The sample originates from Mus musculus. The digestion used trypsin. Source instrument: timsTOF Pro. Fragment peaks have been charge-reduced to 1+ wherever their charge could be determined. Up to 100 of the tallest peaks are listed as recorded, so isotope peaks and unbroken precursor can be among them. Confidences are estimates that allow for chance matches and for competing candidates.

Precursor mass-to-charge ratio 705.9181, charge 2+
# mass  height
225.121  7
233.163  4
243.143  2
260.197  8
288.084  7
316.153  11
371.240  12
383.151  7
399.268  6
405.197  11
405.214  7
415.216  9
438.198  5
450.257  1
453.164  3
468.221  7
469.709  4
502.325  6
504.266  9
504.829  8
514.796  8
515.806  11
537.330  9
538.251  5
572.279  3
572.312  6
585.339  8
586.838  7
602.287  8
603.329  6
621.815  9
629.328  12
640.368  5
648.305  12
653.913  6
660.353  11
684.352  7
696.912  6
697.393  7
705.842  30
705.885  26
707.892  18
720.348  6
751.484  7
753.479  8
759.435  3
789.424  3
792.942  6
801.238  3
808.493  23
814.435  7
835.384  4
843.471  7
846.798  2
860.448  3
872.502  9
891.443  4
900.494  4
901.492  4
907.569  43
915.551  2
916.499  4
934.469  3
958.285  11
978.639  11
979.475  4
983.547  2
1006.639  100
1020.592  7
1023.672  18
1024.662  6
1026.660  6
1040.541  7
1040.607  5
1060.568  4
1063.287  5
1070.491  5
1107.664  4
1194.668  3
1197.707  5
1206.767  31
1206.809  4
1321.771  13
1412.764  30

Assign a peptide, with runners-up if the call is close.
TLRPALVGVVK(+72.02)DA - 0.90

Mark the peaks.
1006.639 = b10+ | 907.569 = b9+ | 1206.767 = b11+ | 808.493 = b8+ | 1321.771 = b12+ | 371.240 = b3+ | 405.197 = y3+ | 660.353 = y6+ | 978.639 = a10+ | 504.266 = y4+ | 415.216 = internal VK(+72.02)D | 872.502 = y8+ | 697.393 = precursor-NH3++ | 751.484 = b7+ | 603.329 = y5+ | 696.912 = precursor-H2O++ | 1040.607 = y10+ | 759.435 = y7+

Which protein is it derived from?
GrpE protein homolog 1, mitochondrial (Grpel1, Q99LP6), residues 205 to 217.